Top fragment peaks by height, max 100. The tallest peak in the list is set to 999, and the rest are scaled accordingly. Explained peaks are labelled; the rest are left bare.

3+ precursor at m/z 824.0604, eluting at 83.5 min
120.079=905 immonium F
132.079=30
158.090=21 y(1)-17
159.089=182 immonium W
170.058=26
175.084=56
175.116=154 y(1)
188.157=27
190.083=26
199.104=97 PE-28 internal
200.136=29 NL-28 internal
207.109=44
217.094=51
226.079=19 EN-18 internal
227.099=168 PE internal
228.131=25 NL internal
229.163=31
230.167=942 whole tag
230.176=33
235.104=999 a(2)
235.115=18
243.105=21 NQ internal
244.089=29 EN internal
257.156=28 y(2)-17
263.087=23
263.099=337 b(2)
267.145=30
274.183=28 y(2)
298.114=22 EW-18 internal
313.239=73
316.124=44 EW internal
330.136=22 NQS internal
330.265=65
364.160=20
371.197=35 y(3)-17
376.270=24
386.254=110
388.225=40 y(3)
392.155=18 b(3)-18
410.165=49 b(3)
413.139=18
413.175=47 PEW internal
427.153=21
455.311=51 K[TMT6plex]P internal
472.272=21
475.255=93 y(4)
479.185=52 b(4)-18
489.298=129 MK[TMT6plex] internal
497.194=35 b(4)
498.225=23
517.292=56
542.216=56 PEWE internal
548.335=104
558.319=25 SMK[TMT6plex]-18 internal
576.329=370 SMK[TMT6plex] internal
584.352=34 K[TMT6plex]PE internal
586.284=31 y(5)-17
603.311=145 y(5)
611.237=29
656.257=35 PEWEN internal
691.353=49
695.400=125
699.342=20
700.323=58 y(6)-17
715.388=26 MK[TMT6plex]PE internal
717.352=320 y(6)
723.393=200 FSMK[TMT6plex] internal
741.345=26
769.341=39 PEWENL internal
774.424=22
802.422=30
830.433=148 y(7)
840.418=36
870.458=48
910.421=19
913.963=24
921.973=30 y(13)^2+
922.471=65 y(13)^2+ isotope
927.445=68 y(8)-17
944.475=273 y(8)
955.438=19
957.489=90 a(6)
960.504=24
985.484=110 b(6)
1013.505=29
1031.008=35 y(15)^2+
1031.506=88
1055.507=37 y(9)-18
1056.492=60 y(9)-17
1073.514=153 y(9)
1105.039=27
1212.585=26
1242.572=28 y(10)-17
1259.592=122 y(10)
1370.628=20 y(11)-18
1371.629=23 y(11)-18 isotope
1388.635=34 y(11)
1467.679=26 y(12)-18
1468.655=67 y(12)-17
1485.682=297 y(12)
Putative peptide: DFFSMK[TMT6plex]PEWENLNQSNVR
Match probability: 99%
Modified residues: a TMT 6/10/11-plex tag on K6 | Monoisotopic mass: 2469.1950 Da | Precursor error: -14.4 ppm | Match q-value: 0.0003 | Neutral mass: 2469.159 Da | Order not fixed by the main ion series: D1-F2

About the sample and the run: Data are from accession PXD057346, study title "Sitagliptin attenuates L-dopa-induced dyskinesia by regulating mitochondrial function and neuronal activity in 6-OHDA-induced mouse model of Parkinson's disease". The sample is from Mus musculus. The sample: run type: fraction series; material: striatum; mixed conditions: vehicle + L-dopa and sitagliptin + L-dopa; fraction: fraction 01. Enzymatic digestion was performed using trypsin. Fragmentation: HCD; instrument: Orbitrap Exploris 240.